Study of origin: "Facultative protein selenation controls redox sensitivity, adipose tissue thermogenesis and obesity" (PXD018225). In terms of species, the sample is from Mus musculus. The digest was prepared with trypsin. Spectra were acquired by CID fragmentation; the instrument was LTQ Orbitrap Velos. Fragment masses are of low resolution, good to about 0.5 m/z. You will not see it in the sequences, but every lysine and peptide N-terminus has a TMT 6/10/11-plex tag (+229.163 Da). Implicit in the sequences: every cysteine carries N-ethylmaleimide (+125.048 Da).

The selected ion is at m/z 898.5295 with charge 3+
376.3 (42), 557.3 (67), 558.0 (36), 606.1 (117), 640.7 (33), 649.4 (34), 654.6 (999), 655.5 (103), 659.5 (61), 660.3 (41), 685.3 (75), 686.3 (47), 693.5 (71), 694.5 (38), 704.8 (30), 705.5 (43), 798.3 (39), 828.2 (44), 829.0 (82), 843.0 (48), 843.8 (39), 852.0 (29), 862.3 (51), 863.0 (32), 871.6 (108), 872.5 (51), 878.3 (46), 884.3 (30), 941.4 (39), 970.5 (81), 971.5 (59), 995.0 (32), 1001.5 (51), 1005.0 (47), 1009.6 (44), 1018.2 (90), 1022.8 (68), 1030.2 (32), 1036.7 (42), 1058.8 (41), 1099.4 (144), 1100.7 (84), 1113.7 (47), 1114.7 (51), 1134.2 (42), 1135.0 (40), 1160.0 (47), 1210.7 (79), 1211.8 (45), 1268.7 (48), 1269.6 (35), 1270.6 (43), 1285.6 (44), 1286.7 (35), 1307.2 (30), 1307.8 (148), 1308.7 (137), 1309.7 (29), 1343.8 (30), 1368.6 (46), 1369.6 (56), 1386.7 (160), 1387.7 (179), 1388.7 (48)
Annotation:
376.3,y1 +K
659.5,y4 +PVS
1113.7,y6 +PK
1210.7,y7 +P
606.1,y7^2
1307.8,y8 +P
654.6,y8^2
685.3,b4
871.6,b5 +W
970.5,b6 +V
1099.4,b7 +E
1285.6,b8 +W
1386.7,b9 +T
1018.2,b13^2
872.5,b5 M+1
971.5,b6 M+1
1211.8,y7 M+1
1286.7,b8 M+1
1308.7,y8 M+1
Best hit: DNLLWVEWTPPPKPVSK (confidence 0.99)
PTMs: only the fixed ones
Monoisotopic mass: 2692.5561 Da
Precursor error: +3.9 ppm
Bond coverage: 10 of 16
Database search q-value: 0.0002
Measured neutral mass: 2692.567 Da
Order not fixed by the main ion series: D1-L4, P12-K13, P14-S16